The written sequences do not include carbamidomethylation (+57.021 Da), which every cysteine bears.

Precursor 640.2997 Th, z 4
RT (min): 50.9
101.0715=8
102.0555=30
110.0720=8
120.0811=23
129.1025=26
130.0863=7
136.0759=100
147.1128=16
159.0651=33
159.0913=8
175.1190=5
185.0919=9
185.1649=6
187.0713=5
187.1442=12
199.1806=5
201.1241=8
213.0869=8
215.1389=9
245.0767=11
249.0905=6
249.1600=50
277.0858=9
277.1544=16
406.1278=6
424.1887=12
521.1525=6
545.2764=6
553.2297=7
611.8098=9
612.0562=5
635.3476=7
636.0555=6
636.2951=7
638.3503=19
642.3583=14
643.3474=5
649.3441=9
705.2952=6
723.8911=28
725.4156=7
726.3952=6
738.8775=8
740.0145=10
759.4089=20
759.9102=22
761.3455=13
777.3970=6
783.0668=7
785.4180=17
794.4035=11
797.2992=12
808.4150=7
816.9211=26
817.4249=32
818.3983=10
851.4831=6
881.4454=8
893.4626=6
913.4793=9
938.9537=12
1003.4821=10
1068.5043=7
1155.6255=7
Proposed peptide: YLM[Oxidation]EEDEDAYKKQFSQYIKN
Match confidence: firm
Mods: oxidation on M3 | Formula: C114H168N26O39S | Precursor error: +0.6 ppm | Protein: Large ribosomal subunit protein uL18 (RPL5, P46777) | Position in protein: 210-229 | Protein's organism: Homo sapiens | Order taken from the database: Y1-L2, K12-N20
Annotated peaks:
101.0715=8 = imm Q
102.0555=30 = imm E
110.0720=8 = n/a
120.0811=23 = imm F
129.1025=26 = n/a
130.0863=7 = n/a
136.0759=100 = imm Y
147.1128=16 = n/a
159.0651=33 = n/a
159.0913=8 = n/a
175.1190=5 = n/a
185.0919=9 = n/a
185.1649=6 = n/a
187.0713=5 = int(DA)
187.1442=12 = n/a
199.1806=5 = n/a
201.1241=8 = n/a
213.0869=8 = n/a
215.1389=9 = n/a
245.0767=11 = int(ED)
249.0905=6 = int(M[Oxidation]E-28)
249.1600=50 = a2
277.0858=9 = int(M[Oxidation]E)
277.1544=16 = b2
406.1278=6 = int(M[Oxidation]EE)
424.1887=12 = b3
521.1525=6 = int(M[Oxidation]EED)
545.2764=6 = n/a
553.2297=7 = b4
611.8098=9 = n/a
612.0562=5 = n/a
635.3476=7 = n/a
636.0555=6 = n/a
636.2951=7 = n/a
638.3503=19 = n/a
642.3583=14 = y10(2+)
643.3474=5 = n/a
649.3441=9 = n/a
705.2952=6 = n/a
723.8911=28 = y11(2+)
725.4156=7 = n/a
726.3952=6 = n/a
738.8775=8 = n/a
740.0145=10 = n/a
759.4089=20 = y12(2+)
759.9102=22 = y12(2+)+i
761.3455=13 = y18(3+)
777.3970=6 = n/a
783.0668=7 = n/a
785.4180=17 = n/a
794.4035=11 = n/a
797.2992=12 = b6
808.4150=7 = y13-17(2+)
816.9211=26 = y13(2+)
817.4249=32 = y13(2+)+i
818.3983=10 = n/a
851.4831=6 = n/a
881.4454=8 = y14(2+)
893.4626=6 = n/a
913.4793=9 = n/a
938.9537=12 = y15(2+)
1003.4821=10 = y16(2+)
1068.5043=7 = n/a
1155.6255=7 = y9

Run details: The biological material was derived from Homo sapiens. Conditions of this sample: strain: Jurkat; extract: K-GG peptide immunoprecipitation; method: SILAC triple labelling (light/medium/heavy), basic reversed-phase fractionation; fraction: basic reversed-phase fraction 3. Fragmentation: HCD.